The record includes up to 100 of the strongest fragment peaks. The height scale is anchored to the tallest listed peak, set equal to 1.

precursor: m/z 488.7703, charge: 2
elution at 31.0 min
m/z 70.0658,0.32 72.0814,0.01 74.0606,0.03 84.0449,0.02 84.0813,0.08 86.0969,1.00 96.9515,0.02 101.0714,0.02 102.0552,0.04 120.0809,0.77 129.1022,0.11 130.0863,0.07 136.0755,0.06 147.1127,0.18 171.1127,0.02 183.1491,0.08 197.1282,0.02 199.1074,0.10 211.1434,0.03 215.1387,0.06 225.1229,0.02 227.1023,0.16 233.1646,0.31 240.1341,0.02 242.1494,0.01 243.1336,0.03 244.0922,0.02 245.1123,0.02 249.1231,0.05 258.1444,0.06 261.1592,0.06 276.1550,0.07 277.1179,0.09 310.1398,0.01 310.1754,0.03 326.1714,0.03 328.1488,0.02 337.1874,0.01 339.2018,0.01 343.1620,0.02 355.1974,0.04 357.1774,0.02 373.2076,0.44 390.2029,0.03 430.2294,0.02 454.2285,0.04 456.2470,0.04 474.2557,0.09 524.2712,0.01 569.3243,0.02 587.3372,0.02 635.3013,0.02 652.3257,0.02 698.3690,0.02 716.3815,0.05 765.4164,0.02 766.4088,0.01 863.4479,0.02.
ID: LFEITPEK - secure, 99%
Mods: none; Cleavages seen: 7 of 7; Residues the ladder does not order: none
Assignments: y1+ = 147.1127; y2+ = 276.1550; y3+ = 373.2076; y4+ = 474.2557; y5+ = 587.3372; y6+ = 716.3815; y7+ = 863.4479; b2+ = 261.1592; b3+ = 390.2029; y1-H2O+ = 129.1022; y1-NH3+ = 130.0863; y2-H2O+ = 258.1444; y3-H2O+ = 355.1974; y4-H2O+ = 456.2470; y5-H2O+ = 569.3243; y6-H2O+ = 698.3690; a2+ = 233.1646; internal TP-CO = 171.1127; internal IT-H2O = 197.1282; internal TP = 199.1074; internal IT = 215.1387; internal EI-H2O = 225.1229; internal PE = 227.1023; internal EI = 243.1336; internal FE-CO = 249.1231; internal FE = 277.1179; internal TPE-H2O = 310.1398; internal TPE = 328.1488; immonium P = 70.0658; immonium T = 74.0606; immonium E-H2O = 84.0449; immonium K-NH3 = 84.0813; immonium L/I = 86.0969; immonium E = 102.0552; immonium F = 120.0809

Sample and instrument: Protease for the digest: trypsin. Dissociation method: HCD.